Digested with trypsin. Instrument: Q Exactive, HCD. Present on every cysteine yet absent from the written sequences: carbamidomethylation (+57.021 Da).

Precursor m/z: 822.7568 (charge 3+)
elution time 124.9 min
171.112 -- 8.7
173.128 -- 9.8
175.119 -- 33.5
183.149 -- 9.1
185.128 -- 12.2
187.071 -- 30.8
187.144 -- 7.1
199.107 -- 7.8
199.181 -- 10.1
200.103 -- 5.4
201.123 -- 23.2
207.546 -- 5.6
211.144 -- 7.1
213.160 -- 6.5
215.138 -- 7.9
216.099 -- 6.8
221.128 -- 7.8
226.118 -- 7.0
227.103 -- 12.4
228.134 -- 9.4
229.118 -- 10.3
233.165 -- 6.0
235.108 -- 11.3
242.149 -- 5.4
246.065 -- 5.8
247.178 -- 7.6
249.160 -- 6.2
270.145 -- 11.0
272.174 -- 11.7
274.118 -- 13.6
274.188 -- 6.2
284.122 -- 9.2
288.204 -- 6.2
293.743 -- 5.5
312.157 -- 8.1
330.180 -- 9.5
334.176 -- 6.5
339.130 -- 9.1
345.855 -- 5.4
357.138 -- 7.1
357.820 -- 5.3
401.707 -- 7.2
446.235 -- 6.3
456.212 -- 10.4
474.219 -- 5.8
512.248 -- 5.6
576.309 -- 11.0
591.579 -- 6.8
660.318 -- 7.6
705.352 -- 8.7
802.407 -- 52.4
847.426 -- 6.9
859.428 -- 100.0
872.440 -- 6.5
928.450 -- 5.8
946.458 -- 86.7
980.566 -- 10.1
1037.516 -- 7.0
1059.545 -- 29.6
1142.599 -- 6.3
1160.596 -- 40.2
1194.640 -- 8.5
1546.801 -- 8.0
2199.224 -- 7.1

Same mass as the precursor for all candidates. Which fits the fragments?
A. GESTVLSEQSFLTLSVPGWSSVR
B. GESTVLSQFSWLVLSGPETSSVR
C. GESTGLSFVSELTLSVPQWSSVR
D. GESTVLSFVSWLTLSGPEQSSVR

Answer D: GESTVLSFVSWLTLSGPEQSSVR.

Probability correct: 0.99
Explained peaks: [(173.13, "TV-CO internal"), (175.12, "y1"), (187.07, "b2"), (187.14, "LT-CO internal"), (199.11, "PE-CO internal"), (201.12, "TV internal"), (213.16, "VL internal"), (215.14, "LT internal"), (216.10, "QS internal"), (227.10, "PE internal"), (235.11, "SF internal"), (274.12, "SW internal"), (274.19, "y2"), (284.12, "GPE internal"), (334.18, "SFV internal"), (357.14, "b4-H2O"), (401.71, "y7++"), (456.21, "b5-H2O"), (474.22, "b5"), (576.31, "y5"), (705.35, "y6"), (802.41, "y7"), (859.43, "y8"), (928.45, "y9-H2O"), (946.46, "y9"), (1059.55, "y10"), (1160.60, "y11"), (1546.80, "y14")]